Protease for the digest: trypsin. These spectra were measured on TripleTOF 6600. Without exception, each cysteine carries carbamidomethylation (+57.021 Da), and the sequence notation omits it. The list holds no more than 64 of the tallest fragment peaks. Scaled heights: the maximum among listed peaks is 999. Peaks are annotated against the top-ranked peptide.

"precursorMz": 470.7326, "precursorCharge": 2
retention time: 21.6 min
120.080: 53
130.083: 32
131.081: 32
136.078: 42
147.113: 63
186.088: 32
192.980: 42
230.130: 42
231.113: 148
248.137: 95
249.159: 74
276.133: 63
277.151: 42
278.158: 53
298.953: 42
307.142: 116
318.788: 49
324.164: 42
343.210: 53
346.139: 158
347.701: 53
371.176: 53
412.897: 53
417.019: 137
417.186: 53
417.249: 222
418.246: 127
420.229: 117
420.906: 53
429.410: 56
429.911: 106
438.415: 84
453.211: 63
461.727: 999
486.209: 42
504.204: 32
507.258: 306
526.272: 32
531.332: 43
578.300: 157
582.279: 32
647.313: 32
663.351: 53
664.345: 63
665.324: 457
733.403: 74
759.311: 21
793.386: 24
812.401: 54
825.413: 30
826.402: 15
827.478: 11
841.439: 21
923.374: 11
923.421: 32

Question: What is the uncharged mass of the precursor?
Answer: 939.451 Da = 2 × (m/z − 1.00728).

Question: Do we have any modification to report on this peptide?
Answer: No, none.

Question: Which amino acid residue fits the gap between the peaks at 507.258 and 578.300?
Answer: Observed 71.042, residue mass 71.037, matched to alanine (A).

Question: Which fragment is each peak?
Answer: {"precursor-H2O++": 461.727, "y6+": 665.324, "y4+": 507.258, "b3-NH3+": 346.139, "y5+": 578.300, "y3+": 420.229, "y2+": 307.142, "a2+": 248.137, "y1+": 147.113, "b2+": 276.133, "y7+": 812.401, "F immonium": 120.080, "y6-H2O++": 324.164, "b5-NH3+": 504.204, "y6-H2O+": 647.313}

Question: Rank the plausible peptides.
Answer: QFSASLCK
How sure: firm
Other contenders: none